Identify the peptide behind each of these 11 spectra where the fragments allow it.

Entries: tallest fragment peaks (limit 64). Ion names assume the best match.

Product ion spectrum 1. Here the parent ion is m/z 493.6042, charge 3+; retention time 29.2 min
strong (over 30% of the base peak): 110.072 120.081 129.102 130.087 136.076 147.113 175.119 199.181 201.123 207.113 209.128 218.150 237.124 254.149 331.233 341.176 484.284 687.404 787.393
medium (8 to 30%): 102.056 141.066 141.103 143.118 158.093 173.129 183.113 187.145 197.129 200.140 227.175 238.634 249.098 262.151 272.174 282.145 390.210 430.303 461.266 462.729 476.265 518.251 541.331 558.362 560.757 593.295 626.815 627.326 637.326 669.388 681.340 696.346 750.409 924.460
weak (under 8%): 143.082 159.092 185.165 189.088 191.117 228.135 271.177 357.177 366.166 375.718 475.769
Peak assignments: y1 +R (175.119) | y2 +S (262.151) | y6 (787.393) | y7 +H (924.460) | y7^2+ (462.729) | y10^2+ +TVQ (626.815) | b2 +LL (227.175) | y1-NH3 (158.093) | y8-NH3^2+ (518.251) | a2 (199.181) | imm. E (102.056) | imm. H (110.072)
Proposed peptide: LLTVQHPLE[Carbamidomethyl]ESR
Confidence: 20%
Also possible: LLTVQHPLEE[Carbamidomethyl]SR, probability 20%
The doubt is over which residue is modified.

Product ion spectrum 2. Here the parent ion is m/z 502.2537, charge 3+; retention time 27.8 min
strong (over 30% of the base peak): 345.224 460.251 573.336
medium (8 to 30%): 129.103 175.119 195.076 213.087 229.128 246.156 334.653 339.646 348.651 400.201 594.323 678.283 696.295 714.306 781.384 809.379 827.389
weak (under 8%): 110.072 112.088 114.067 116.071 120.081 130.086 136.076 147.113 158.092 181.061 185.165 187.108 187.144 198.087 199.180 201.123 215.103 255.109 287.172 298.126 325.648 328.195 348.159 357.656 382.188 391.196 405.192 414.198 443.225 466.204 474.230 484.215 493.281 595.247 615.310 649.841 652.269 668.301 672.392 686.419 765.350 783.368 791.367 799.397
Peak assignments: nothing assigned
Proposed peptide: none found

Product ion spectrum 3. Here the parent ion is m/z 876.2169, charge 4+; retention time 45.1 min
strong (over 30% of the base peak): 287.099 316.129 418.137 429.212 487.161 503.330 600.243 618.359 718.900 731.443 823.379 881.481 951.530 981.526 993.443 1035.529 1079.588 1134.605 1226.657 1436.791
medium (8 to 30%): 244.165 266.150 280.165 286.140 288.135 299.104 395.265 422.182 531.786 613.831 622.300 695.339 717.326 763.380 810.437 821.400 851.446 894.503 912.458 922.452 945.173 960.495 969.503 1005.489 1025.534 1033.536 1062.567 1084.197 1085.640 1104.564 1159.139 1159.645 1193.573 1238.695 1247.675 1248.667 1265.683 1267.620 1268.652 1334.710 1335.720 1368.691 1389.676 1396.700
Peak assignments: nothing assigned
Proposed peptide: unassigned

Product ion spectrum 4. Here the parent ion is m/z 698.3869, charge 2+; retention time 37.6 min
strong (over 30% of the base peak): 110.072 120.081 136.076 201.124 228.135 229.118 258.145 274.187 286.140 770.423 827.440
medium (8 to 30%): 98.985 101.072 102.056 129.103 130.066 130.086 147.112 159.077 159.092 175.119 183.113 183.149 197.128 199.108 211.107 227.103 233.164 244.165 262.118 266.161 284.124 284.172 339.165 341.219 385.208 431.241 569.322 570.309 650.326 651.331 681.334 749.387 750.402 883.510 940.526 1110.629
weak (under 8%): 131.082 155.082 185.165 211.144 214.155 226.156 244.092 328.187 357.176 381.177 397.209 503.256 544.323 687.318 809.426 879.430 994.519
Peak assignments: nothing assigned
Proposed peptide: unassigned

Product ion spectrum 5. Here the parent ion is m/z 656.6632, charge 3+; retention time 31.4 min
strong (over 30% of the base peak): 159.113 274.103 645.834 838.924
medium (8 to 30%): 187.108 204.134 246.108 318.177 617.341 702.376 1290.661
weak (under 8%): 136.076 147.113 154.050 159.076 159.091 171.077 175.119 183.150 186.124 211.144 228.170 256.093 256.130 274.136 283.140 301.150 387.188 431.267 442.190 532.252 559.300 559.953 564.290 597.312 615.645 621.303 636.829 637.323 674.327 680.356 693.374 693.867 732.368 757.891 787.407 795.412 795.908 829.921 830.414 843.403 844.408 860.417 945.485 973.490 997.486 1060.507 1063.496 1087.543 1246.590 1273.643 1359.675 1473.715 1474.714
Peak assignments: y1 +K (147.113) | y10 (1087.543) | y11^2+ +K[Carbamidomethyl] (636.829) | y12^2+ +L (693.374) | b12^2+ (732.368) | imm. Y (136.076)
Proposed peptide: YYQQLK[Carbamidomethyl]LEGPGEQETK
Confidence: 25%

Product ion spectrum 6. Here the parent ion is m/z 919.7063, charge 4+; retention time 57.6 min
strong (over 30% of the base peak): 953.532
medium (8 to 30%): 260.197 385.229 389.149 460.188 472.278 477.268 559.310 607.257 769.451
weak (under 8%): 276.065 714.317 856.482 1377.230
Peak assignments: y2 +IK (260.197) | y4 +PD (472.278) | y5 +S (559.310) | y7 +PI (769.451) | y7^2+ (385.229) | y8 +S (856.482) | y9 +P (953.532) | y9^2+ (477.268) | b2 +DC[Carbamidomethyl] (276.065) | b3 +L (389.149) | b4 +A (460.188) | b5 +F (607.257)
Proposed peptide: DC[Carbamidomethyl]LAFC[Carbamidomethyl]TEPVFASLANVLGNWENLPSPISPDIK with an M+1 precursor
Confidence: 85%
PTMs: carbamidomethylation on C2 and carbamidomethylation on C6
Formula: C165H252N40O51S2
Theoretical neutral mass: 3673.7797 Da
Intensity explained: 95%
Organism: Homo sapiens
Order not shown by the fragments: D1-C2, C6-L24, P27-I28, P30-D31, I32-K33

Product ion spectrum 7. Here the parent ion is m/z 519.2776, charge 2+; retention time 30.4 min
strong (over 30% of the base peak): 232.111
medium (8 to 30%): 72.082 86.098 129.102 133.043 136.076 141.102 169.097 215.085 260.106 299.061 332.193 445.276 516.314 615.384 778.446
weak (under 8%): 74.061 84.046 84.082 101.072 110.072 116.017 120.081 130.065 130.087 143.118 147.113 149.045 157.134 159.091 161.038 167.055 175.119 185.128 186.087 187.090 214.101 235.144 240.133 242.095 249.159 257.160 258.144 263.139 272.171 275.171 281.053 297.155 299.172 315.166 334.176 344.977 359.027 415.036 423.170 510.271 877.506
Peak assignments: y1 +K (147.113) | y6 (778.446) | y7 +V (877.506) | b2 +C[Carbamidomethyl]V (260.106) | y1-H2O (129.102) | y1-NH3 (130.087) | b2-H2O (242.095) | a1 (133.043) | a2 (232.111) | precursor-H2O^2+ (510.271) | internal AI-CO (157.134) | internal AI (185.128) | imm. V (72.082) | imm. K-NH3 (84.082) | imm. L/I (86.098) | imm. F (120.081)
Proposed peptide: C[Carbamidomethyl]VAIFK[Carbamidomethyl]DK
Confidence: 15%
Also possible: C[Carbamidomethyl]VAIFKD[Carbamidomethyl]K, probability 10%
The doubt is over which residue is modified.

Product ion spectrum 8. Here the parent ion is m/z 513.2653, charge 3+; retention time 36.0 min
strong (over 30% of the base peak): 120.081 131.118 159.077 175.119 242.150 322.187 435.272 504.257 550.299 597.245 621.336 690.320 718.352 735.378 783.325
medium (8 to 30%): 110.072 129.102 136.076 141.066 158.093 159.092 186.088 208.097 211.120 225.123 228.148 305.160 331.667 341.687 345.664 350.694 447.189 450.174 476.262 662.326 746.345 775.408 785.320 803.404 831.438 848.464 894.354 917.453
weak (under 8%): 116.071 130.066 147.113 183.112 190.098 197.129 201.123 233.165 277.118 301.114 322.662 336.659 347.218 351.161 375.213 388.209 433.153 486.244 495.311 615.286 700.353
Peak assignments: y1 +R (175.119) | y2 +F (322.187) | y3 +L (435.272) | y4 +D (550.299) | y5 +A (621.336) | y6 +N (735.378) | y7 +L (848.464) | b2 +AR (228.148) | b3 +F (375.213) | b4 +E (504.257) | b5 +E[Carbamidomethyl] (690.320) | b5^2+ (345.664) | b6 +L (803.404) | b7 +N (917.453) | y1-NH3 (158.093) | y2-NH3 (305.160) | y6-NH3 (718.352) | y7-NH3 (831.438) | b2-NH3 (211.120) | b4-H2O (486.244) | b5-H2O^2+ (336.659) | a3 (347.218) | a4 (476.262) | a5 (662.326) | a6 (775.408) | internal NA (186.088) | internal FE (277.118) | internal NAD (301.114) | imm. F (120.081)
Proposed peptide: ARFEE[Carbamidomethyl]LNADLFR
Confidence: 75%

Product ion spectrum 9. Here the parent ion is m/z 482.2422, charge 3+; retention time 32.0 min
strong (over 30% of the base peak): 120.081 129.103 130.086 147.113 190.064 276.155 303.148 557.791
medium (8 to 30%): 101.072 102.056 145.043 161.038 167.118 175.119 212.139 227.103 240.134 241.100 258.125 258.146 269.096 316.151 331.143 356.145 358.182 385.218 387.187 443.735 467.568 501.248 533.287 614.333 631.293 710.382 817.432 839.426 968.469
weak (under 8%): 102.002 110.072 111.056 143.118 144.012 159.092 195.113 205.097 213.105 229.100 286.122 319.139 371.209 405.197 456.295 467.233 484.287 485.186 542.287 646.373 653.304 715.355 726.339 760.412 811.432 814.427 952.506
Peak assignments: y1 +K (147.113) | y2 +E (276.155) | y3 +E (405.197) | y5 +PE (631.293) | y5^2+ (316.151) | y7^2+ +RV (443.735) | y8^2+ +D (501.248) | y9^2+ +L (557.791) | y10^2+ +L (614.333) | b2 +[Carbamidomethyl]-C[Carbamidomethyl]L (331.143) | b5 +LDR (715.355) | b5^2+ (358.182) | b6 +V (814.427) | y1-H2O (129.103) | y1-NH3 (130.086) | y2-H2O (258.146) | y3-H2O (387.187) | a1 (190.064) | a2 (303.148) | internal PE (227.103) | internal PEE (356.145) | internal LDR (385.218) | internal LDRV (484.287) | internal PEEE (485.186) | imm. E (102.056)
Proposed peptide: [Carbamidomethyl]-C[Carbamidomethyl]LLDRVPEEEK
Confidence: 70%

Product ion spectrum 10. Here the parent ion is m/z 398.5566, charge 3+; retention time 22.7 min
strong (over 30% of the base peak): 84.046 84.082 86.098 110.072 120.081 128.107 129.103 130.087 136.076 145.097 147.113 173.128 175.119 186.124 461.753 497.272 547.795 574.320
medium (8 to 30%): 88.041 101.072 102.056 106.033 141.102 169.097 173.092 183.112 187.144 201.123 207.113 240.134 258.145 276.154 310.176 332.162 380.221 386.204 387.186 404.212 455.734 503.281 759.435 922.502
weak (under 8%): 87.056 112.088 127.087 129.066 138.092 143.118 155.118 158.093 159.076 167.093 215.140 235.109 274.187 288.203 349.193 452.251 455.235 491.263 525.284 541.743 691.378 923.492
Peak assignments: y1 +K (147.113) | y2 +E (276.154) | y3 +Q (404.212) | y4 +V (503.281) | y5 +A (574.320) | y6 +K[Carbamidomethyl] (759.435) | y6^2+ (380.221) | y7 +Y (922.502) | y7^2+ (461.753) | y8^2+ +A (497.272) | y9^2+ +T (547.795) | b2 +VT (201.123) | b6 (691.378) | y1-H2O (129.103) | y1-NH3 (130.087) | y2-H2O (258.145) | y3-H2O (386.204) | y3-NH3 (387.186) | b2-H2O (183.112) | a2 (173.128) | internal AYK[Carbamidomethyl]A (491.263) | imm. E-H2O (84.046) | imm. K-NH3 (84.082) | imm. Q (101.072) | imm. E (102.056) | imm. Y (136.076)
Proposed peptide: VTAYK[Carbamidomethyl]AVQEK
Confidence: 90%
PTMs: carbamidomethylation on K5
Formula: C53H88N14O17
Theoretical neutral mass: 1192.6452 Da
Intensity explained: 57%
Organism: Homo sapiens
Order not shown by the fragments: none

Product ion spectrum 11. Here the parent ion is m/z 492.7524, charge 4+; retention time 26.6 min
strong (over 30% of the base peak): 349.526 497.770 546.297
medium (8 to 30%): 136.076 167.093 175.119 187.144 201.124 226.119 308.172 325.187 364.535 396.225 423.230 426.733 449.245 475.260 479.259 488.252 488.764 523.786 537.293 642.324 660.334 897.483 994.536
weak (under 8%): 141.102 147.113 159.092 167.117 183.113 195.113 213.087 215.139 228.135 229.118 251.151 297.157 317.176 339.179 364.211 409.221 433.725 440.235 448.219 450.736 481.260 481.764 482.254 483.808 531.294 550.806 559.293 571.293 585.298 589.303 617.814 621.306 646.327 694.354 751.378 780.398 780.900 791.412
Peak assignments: y1 +K (147.113) | y7^2+ (481.260) | y9^2+ +TD (589.303) | y10^2+ +G (617.814) | y12^3+ +DL (488.252) | y13^2+ +P (780.398) | y14^3+ +H[Carbamidomethyl] (585.298) | b2 +TL (215.139) | b3 +H[Carbamidomethyl] (409.221) | b5 +PD (621.306) | b7 +LG (791.412) | b10-H2O^2+ (559.293) | a2 (187.144) | imm. W (159.092) | y7^2+ iso1 (481.764)
Proposed peptide: TLH[Carbamidomethyl]PDLGTDKDKEQWK
Confidence: 25%
Also possible: [Carbamidomethyl]-TLHPDLGTDKDKEQWK, probability 15%
The doubt is over which residue is modified.

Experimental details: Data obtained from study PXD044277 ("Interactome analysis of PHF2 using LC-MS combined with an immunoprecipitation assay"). Sample organism: Homo sapiens. Sample conditions: strain: HepG2; material: cells; genotype: overexpression of Flag/SBP-tagged PHF2; extract: anti-Flag affinity pull-down; treatment: bait: Flag/SBP-PHF2. Digested with trypsin. Instrument: Q Exactive; fragmentation: HCD.